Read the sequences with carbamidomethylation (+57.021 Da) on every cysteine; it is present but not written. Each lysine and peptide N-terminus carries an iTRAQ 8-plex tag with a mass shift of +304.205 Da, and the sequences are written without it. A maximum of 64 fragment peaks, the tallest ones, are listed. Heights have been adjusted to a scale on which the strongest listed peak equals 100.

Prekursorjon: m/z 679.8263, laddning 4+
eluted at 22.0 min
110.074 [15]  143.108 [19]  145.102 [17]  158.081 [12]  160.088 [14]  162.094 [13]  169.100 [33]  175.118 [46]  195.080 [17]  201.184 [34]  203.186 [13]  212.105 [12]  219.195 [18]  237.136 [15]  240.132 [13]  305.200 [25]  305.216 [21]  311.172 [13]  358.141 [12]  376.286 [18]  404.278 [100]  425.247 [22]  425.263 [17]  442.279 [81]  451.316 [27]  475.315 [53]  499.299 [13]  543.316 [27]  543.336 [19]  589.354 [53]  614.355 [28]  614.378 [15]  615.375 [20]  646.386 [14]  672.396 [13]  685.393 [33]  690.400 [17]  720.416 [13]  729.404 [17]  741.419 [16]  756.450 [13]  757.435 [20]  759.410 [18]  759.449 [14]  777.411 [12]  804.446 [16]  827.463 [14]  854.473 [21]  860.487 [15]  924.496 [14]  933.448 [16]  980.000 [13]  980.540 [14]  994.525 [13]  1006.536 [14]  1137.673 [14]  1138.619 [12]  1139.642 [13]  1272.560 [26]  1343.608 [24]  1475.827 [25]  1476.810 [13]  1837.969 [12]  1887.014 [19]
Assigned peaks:
110.074	immonium H
451.316	y1
646.386	b3
933.448	b6
1272.560	b9
1343.608	b10
Candidate sequences: {"QNVDGDHSDAPMETETSFK": 0.90}
Formula: C100[13C]14H178N30[15N]2O42S
Monoisotopic mass: 2715.2907 Da
Error: -5.4 ppm
Source protein: Heat shock protein family A (Hsp70) member 4 like (HSPA4L, A0ABI7XGG8)
Taxon: Felis catus
Stretches of unproven order: Q1-V3, D4-D6, H7-D9, P11-F18

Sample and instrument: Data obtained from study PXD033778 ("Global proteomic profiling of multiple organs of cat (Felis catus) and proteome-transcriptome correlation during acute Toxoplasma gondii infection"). Sample species: Felis catus. Sample conditions: time: 7 days post-infection. Proteins were digested with trypsin. Acquisition was done on TripleTOF 5600.